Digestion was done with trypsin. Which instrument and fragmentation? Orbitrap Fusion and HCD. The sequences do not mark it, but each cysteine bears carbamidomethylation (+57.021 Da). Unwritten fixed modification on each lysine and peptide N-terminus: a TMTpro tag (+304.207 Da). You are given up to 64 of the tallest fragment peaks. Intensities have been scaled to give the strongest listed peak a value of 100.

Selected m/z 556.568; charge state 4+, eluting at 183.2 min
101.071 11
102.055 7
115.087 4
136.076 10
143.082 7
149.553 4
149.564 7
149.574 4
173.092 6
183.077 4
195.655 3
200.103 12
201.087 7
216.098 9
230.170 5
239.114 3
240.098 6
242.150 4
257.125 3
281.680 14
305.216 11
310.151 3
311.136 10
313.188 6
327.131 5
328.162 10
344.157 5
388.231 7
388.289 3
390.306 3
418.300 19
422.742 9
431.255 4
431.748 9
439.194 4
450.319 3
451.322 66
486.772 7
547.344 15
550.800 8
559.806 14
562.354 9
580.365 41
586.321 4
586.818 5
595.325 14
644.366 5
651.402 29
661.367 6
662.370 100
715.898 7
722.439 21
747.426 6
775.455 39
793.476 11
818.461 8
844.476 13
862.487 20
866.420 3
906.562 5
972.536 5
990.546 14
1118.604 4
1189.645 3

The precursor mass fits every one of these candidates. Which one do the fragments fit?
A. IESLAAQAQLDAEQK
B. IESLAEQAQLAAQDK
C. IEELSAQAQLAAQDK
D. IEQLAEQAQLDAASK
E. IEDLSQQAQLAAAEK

Choose E, IEDLSQQAQLAAAEK. Looking at matched b and y ions, we get 3 for A, 3 for B, 3 for C, 3 for D and 14 for E.

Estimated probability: 99%
Fragment matches: 101.071 (Q immonium), 102.055 (E immonium), 115.087 (AA-CO internal), 143.082 (AA internal), 173.092 (AE-CO internal), 183.077 (AE-H2O internal), 200.103 (QA internal), 201.087 (AE internal), 216.098 (SQ internal), 242.150 (QL internal), 257.125 (QQ internal), 281.680 (y2-H2O^2+), 305.216 (tag ion), 313.188 (AQL internal), 328.162 (QQA internal), 344.157 (SQQ internal), 390.306 (a1), 418.300 (b1), 451.322 (y1), 547.344 (b2), 562.354 (y2-H2O), 580.365 (y2), 644.366 (b3-H2O), 651.402 (y3), 662.370 (b3), 715.898 (y11-H2O^2+), 722.439 (y4), 775.455 (b4), 793.476 (y5), 844.476 (b5-H2O), 862.487 (b5), 906.562 (y6), 972.536 (b6-H2O), 990.546 (b6), 1118.604 (b7), 1189.645 (b8)